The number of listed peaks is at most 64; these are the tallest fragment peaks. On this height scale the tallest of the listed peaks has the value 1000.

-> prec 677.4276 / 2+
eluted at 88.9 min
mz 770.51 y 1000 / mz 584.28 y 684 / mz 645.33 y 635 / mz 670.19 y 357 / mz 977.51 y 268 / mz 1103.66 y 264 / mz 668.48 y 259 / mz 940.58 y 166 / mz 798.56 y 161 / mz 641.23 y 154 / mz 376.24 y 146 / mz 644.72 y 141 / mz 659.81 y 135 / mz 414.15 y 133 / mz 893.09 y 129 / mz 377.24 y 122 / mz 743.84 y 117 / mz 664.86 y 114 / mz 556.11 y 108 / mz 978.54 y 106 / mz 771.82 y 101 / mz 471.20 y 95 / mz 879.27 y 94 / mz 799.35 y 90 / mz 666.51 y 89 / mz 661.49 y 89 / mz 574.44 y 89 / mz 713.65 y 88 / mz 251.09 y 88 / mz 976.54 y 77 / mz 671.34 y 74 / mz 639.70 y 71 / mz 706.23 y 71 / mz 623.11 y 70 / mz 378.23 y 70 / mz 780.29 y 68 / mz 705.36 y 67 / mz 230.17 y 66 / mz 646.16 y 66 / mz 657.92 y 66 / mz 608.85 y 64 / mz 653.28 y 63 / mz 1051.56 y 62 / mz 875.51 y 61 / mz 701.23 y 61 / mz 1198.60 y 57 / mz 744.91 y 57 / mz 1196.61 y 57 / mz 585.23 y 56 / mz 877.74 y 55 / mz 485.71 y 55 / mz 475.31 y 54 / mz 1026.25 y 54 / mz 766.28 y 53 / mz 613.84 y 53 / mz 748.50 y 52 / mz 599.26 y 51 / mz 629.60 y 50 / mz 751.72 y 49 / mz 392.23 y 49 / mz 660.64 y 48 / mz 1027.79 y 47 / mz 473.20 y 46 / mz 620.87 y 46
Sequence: LHYGLPVVVK[+229.1629]
Est. probability: 99%
Calculated mass: 1352.8383 Da | Precursor error: +1.7 ppm | Share of listed intensity explained: 39% | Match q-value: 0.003
Peak labels:
mz 770.51 y 1000 assignment y5 / mz 584.28 y 684 assignment b5 / mz 645.33 y 635 assignment none / mz 670.19 y 357 assignment none / mz 977.51 y 268 assignment none / mz 1103.66 y 264 assignment y8 / mz 668.48 y 259 assignment parent-H2O^2 / mz 940.58 y 166 assignment y7 / mz 798.56 y 161 assignment none / mz 641.23 y 154 assignment none / mz 376.24 y 146 assignment y1 / mz 644.72 y 141 assignment none / mz 659.81 y 135 assignment none / mz 414.15 y 133 assignment b3 / mz 893.09 y 129 assignment none / mz 377.24 y 122 assignment none / mz 743.84 y 117 assignment none / mz 664.86 y 114 assignment none / mz 556.11 y 108 assignment none / mz 978.54 y 106 assignment none / mz 771.82 y 101 assignment none / mz 471.20 y 95 assignment b4 / mz 879.27 y 94 assignment none / mz 799.35 y 90 assignment none / mz 666.51 y 89 assignment none / mz 661.49 y 89 assignment none / mz 574.44 y 89 assignment y3 / mz 713.65 y 88 assignment none / mz 251.09 y 88 assignment b2 / mz 976.54 y 77 assignment none / mz 671.34 y 74 assignment none / mz 639.70 y 71 assignment none / mz 706.23 y 71 assignment none / mz 623.11 y 70 assignment none / mz 378.23 y 70 assignment none / mz 780.29 y 68 assignment b7 / mz 705.36 y 67 assignment none / mz 230.17 y 66 assignment none / mz 646.16 y 66 assignment none / mz 657.92 y 66 assignment none / mz 608.85 y 64 assignment none / mz 653.28 y 63 assignment none / mz 1051.56 y 62 assignment none / mz 875.51 y 61 assignment none / mz 701.23 y 61 assignment none / mz 1198.60 y 57 assignment none / mz 744.91 y 57 assignment none / mz 1196.61 y 57 assignment none / mz 585.23 y 56 assignment b5 13C / mz 877.74 y 55 assignment none / mz 485.71 y 55 assignment none / mz 475.31 y 54 assignment y2 / mz 1026.25 y 54 assignment none / mz 766.28 y 53 assignment none / mz 613.84 y 53 assignment none / mz 748.50 y 52 assignment none / mz 599.26 y 51 assignment none / mz 629.60 y 50 assignment none / mz 751.72 y 49 assignment none / mz 392.23 y 49 assignment none / mz 660.64 y 48 assignment none / mz 1027.79 y 47 assignment none / mz 473.20 y 46 assignment none / mz 620.87 y 46 assignment y9^2

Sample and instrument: Source species: Homo sapiens. The peptides come from proteins digested with trypsin. The peptide ions were fragmented by CID; the mass spectrometer was Orbitrap Fusion. Low-resolution MS/MS; allow 0.5 m/z on fragment masses.